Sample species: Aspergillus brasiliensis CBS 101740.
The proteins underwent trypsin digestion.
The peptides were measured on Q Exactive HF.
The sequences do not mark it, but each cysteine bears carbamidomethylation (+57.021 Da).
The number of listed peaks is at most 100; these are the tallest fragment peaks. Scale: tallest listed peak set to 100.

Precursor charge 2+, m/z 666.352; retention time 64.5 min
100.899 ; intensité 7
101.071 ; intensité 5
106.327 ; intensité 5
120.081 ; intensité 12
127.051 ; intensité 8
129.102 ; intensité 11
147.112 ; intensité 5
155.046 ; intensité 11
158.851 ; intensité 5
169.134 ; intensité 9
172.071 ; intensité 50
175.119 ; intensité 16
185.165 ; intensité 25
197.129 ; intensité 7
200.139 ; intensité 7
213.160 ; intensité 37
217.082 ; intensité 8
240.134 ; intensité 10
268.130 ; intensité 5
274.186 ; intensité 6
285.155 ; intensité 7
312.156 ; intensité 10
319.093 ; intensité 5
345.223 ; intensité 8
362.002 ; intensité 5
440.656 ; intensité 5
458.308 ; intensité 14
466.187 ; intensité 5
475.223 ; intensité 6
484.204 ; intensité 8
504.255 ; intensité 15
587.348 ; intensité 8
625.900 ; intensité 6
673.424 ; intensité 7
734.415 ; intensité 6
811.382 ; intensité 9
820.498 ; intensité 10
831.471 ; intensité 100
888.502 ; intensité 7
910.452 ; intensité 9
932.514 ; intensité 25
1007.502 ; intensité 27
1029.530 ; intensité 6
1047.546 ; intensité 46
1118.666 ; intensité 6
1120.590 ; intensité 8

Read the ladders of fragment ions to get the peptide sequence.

Precursor at m/z 666.352 and 2+, hence neutral mass 1330.689 Da.

y ions read from the C-terminal end; the starting point is water plus a proton (19.018):
y1 175.119: +156.101 = R
y2 274.186: +99.067 = V
y3 345.223: +71.037 = A
y4 458.308: +113.085 = L/I
y5 587.348: +129.040 = E
y6 734.415: +147.067 = F
y7 831.471: +97.056 = P
y8 932.514: +101.043 = T
y9 1047.546: +115.032 = D
Whole peptide (MH+) minus the last y ion: 284.15 = a mass that would fit Q + R

From a start of one proton (1.007), the b ions read from the N-terminal end:
b2 172.071: +171.064 = a mass that would fit G + N
b3 285.155: +113.084 = L/I

Together the steps give <gap 171.064>LDTPFELAVR, with each open stretch written as its mass. Read L as L or I.

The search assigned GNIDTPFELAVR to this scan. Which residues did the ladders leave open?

171.064 Da is GN, whose residues add up to 171.064.
The peptide's calculated mass is 1330.688 Da.

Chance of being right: 99%
Matched peaks:
ion	m/z
y7	831.471
b2	172.071
y9	1047.546
y8	932.514
y1	175.119
y4	458.308
immonium F	120.081
b2-NH3	155.046
b5-NH3	484.204
y3	345.223
internal-DT	217.082
y5	587.348
b3	285.155
y9-H2O	1029.530
y6	734.415
y2	274.186
b3-NH3	268.130